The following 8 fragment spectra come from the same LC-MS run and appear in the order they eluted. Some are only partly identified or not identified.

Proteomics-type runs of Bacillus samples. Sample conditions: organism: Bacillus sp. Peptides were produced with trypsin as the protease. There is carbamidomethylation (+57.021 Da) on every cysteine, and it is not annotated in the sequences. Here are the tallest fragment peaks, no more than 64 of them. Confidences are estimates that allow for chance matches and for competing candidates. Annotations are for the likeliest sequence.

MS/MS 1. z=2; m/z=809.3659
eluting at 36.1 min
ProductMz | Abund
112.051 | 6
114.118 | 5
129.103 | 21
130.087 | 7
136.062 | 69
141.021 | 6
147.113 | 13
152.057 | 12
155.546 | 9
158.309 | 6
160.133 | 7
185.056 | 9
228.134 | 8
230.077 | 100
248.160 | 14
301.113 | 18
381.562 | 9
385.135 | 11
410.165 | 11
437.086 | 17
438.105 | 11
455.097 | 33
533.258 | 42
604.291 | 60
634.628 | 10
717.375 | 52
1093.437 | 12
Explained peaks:
* 147.113 = y1
* 533.258 = y4
* 604.291 = y5
* 717.375 = y6
* 230.077 = b2
* 301.113 = b3
* 129.103 = y1-H2O
* 130.087 = y1-NH3
Peptide call: DNAEDNEIIAEQEK - 0.90
Elemental formula: C65H104N18O30 | Explained intensity: 54% | Observed mass: 1616.717 Da

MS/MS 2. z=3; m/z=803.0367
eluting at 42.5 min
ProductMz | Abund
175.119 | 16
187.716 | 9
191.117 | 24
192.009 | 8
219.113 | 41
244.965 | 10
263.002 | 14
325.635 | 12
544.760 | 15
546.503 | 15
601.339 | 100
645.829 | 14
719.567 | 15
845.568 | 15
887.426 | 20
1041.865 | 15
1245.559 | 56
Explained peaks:
* 175.119 = y1
* 601.339 = y6
* 887.426 = y9
* 1245.559 = y12
* 219.113 = b2
* 191.117 = a2
Peptide call: FAEAIGTNQETPCTGNDGLQAGR - 0.60
Observed mass: 2406.088 Da

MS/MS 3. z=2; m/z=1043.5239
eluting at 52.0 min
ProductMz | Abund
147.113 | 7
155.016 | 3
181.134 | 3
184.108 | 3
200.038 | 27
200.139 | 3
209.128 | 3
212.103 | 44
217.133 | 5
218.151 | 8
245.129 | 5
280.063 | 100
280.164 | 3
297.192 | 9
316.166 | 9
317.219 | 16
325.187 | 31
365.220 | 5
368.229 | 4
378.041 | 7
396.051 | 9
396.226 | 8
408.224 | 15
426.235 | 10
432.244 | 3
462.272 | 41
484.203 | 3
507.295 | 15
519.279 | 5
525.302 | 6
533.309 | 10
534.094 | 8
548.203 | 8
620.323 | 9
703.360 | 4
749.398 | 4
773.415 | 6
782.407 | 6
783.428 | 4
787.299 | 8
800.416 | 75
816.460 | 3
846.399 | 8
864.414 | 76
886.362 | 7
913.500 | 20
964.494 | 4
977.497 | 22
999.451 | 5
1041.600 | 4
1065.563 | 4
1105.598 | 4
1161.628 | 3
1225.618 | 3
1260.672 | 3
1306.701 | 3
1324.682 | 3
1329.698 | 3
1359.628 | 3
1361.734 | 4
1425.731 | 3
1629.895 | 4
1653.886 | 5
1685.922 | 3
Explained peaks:
* 147.113 = y1
* 408.224 = y3
* 507.295 = y4
* 1653.886 = y14
Peptide call: GFGNGYANIDISNQKVNFK - 0.60
Observed mass: 2085.033 Da

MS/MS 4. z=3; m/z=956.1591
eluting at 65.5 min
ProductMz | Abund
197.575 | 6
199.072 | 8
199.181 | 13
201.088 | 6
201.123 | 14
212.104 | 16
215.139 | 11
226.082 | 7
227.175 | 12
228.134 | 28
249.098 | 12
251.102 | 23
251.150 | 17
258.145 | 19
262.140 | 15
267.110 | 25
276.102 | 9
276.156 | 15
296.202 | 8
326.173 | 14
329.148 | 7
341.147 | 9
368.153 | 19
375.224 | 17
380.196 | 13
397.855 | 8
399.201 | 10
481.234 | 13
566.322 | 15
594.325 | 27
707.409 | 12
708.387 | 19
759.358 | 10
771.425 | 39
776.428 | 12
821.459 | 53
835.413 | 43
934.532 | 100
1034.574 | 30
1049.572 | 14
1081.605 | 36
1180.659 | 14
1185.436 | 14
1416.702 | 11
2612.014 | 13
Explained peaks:
* 276.156 = y2
* 375.224 = y3
* 835.413 = y7
* 227.175 = b2
* 594.325 = b5
* 707.409 = b6
* 821.459 = b7
* 934.532 = b8
* 1081.605 = b9
* 1180.659 = b10
* 258.145 = y2-H2O
* 771.425 = y7-CH4SO
* 199.181 = a2
* 201.088 = internal EA
* 215.139 = internal LT
* 228.134 = internal LN
* 249.098 = internal EH-H2O
* 251.150 = internal HL
* 267.110 = internal EH
* 329.148 = internal EAQ
* 380.196 = internal EHL
Peptide call: ILTEHLNIFVGLTDEAQHAEIM[+15.9949]VEK - 0.90
Elemental formula: C127H204N32O41S | Explained intensity: 62% | Observed mass: 2865.455 Da

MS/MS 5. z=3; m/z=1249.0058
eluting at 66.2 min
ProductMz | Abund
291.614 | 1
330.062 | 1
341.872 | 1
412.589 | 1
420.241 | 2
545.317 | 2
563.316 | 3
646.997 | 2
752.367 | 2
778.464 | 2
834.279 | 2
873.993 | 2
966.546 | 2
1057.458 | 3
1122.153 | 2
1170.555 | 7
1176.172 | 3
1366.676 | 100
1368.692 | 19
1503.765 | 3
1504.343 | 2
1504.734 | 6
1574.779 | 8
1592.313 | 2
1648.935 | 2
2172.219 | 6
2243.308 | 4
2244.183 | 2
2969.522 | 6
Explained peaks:
* 1057.458 = y8
* 1170.555 = y9
* 1366.676 = y11
* 752.367 = y12++
* 1574.779 = y13
* 563.316 = b5
* 545.317 = b5-H2O
Peptide call: YGTKLTITHFVSRAAVLALQAHPVLNSFYQNER - 0.60
Observed mass: 3743.996 Da

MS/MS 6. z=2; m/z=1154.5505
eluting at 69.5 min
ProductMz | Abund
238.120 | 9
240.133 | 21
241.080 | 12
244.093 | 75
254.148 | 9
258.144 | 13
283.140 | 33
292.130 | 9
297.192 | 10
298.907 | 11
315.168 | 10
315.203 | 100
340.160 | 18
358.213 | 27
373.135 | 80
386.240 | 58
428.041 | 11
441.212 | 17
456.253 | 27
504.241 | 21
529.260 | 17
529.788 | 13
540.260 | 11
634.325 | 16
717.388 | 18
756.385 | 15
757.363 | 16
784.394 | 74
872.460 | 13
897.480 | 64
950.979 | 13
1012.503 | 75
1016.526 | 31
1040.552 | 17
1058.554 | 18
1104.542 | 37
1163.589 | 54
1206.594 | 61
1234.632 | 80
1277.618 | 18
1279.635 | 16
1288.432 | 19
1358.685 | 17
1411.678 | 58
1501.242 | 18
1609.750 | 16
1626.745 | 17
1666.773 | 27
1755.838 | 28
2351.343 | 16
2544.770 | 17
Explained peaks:
* 634.325 = y5
* 1206.594 = y10
* 1277.618 = y11
* 1609.750 = y14
* 1666.773 = y15
* 244.093 = b2
* 373.135 = b3
* 258.144 = y2-H2O
Peptide call: NEEIGVGFNAATGEWVNMIEK - 0.90
Elemental formula: C101H154N26O34S | Explained intensity: 21% | Observed mass: 2307.086 Da

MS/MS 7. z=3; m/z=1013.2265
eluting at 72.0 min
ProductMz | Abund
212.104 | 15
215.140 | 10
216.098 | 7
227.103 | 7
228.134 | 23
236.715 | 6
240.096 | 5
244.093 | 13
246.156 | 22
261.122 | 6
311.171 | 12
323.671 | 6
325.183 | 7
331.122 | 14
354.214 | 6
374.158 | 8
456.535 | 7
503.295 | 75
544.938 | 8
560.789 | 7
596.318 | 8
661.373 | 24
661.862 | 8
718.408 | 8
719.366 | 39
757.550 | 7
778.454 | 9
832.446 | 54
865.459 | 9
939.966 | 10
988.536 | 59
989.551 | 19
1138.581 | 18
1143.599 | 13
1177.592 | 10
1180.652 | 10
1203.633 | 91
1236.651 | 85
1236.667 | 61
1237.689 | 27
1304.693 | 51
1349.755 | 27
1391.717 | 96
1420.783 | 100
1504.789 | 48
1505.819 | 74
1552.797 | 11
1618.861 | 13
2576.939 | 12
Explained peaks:
* 246.156 = y2
* 503.295 = y4
* 719.366 = y6
* 832.446 = y7
* 988.536 = y9
* 1203.633 = y11
* 1304.693 = y12
* 1391.717 = y13
* 1504.789 = y14
* 331.122 = b3
* 1236.667 = b12
* 1349.755 = b13
* 1420.783 = b14
* 215.140 = internal LT
* 216.098 = internal SQ
* 228.134 = internal LN
* 244.093 = internal NE
Peptide call: SNEVPRVLNGLGIAIISTSQGVLTDKEAR - 0.90
Elemental formula: C130H225N39O44 | Explained intensity: 62% | Observed mass: 3036.658 Da

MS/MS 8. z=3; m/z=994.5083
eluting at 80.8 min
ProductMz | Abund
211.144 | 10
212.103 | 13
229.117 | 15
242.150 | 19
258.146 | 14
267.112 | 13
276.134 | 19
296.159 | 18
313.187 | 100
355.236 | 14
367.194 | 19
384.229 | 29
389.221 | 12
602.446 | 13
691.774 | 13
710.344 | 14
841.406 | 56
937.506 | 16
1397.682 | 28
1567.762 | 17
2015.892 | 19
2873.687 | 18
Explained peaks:
* 841.406 = y7
* 1567.762 = y14
* 313.187 = b3
* 384.229 = b4
* 258.146 = y2-H2O
* 296.159 = b3-NH3
* 367.194 = b4-NH3
* 229.117 = internal ID
* 242.150 = internal LQ
* 267.112 = internal EH
* 276.134 = internal FQ
* 389.221 = internal LFQ
Peptide call: ALQALFQIDVSDIAVNEAIEHALDEEK - 0.60
Observed mass: 2980.503 Da